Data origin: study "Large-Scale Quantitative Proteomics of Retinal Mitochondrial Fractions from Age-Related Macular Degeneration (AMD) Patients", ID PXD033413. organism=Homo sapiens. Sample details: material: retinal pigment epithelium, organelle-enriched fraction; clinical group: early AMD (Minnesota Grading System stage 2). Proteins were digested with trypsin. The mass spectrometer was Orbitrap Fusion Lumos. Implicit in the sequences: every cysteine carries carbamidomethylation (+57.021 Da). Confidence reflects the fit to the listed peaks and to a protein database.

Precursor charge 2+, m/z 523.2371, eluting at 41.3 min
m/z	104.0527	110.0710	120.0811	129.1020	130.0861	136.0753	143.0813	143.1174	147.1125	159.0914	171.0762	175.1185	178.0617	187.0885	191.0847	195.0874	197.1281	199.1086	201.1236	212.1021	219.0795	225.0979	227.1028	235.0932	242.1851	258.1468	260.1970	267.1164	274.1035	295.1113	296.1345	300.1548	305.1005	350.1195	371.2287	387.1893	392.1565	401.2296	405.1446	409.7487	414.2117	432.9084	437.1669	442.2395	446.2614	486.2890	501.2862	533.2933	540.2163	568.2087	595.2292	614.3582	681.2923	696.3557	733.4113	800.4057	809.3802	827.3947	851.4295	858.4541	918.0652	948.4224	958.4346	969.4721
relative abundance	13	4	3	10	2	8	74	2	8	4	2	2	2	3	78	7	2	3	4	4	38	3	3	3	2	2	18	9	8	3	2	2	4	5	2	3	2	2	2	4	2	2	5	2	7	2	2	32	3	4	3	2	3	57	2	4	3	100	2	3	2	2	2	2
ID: SMMYSGELK, 95%
Modified residues: none
Error: -2.3 ppm
Matched intensity: 70%
Cleavages seen: 7 of 8
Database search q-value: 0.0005
Protein's organism: Homo sapiens
Neutral mass: 1044.460 Da
Residues whose order the peaks leave open: G6-E7
Fragment assignments:
mz,ion
147.1125,y1
260.1970,y2
446.2614,y4
533.2933,y5
696.3557,y6
827.3947,y7
958.4346,y8
219.0795,b2
350.1195,b3
129.1020,y1-H2O
130.0861,y1-NH3
242.1851,y2-H2O
371.2287,y3-H2O
258.1468,y5-H2O^2
809.3802,y7-H2O
191.0847,a2
267.1164,internal MY-CO
274.1035,internal SGE
295.1113,internal MY
300.1548,internal GEL
387.1893,internal SGEL
437.1669,internal YSGE
104.0527,Imm-M
136.0753,Imm-Y